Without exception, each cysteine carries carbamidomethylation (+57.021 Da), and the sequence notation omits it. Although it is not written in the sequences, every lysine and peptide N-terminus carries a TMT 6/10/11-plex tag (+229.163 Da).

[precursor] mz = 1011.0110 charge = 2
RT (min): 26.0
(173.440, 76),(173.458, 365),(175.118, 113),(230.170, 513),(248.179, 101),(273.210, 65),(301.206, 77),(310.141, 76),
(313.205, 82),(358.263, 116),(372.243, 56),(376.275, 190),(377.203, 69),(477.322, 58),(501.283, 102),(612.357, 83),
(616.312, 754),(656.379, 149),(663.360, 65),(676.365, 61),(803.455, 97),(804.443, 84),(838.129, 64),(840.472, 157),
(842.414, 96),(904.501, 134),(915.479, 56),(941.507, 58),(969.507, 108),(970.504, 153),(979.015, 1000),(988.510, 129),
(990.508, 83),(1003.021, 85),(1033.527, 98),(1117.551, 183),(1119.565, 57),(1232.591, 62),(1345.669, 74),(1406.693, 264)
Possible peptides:
1. M(+15.99)VAELDEPVEQNFVR (very high)
Mods: oxidation on M1
Formula: C85[13C]4H142N21[15N]O29S
Theoretical neutral mass: 2020.0138 Da
Explained intensity: 44%
Backbone bonds with an ion: 7 of 14
Precursor neutral mass: 2020.007 Da
Order taken from the database: V2-E4, P8-E10, Q11-V14
Peak labels: 175.118 = y1 | 230.170 = whole tag | 377.203 = b1 | 612.357 = b4-CH4SO | 663.360 = y5 | 676.365 = b4 | 969.507 = b7-CH4SO | 970.504 = y8-H2O | 979.015 = precursor-CH4SO 2+ | 988.510 = y8 | 1033.527 = b7 | 1117.551 = y9 | 1232.591 = y10 | 1345.669 = y11

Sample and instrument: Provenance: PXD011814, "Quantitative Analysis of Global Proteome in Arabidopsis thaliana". Taxonomy: Arabidopsis thaliana. Quantitative proteomics of Arabidopsis thaliana seedlings comparing the gr1 mutant with wild type. Samples were TMT 6-plex labelled, pooled and fractionated by high pH reverse-phase HPLC, so each run is one fraction of the mixed sample. Recorded for this sample: material: seedling. Enzyme: trypsin. Acquisition details: instrument Q Exactive, fragmentation HCD.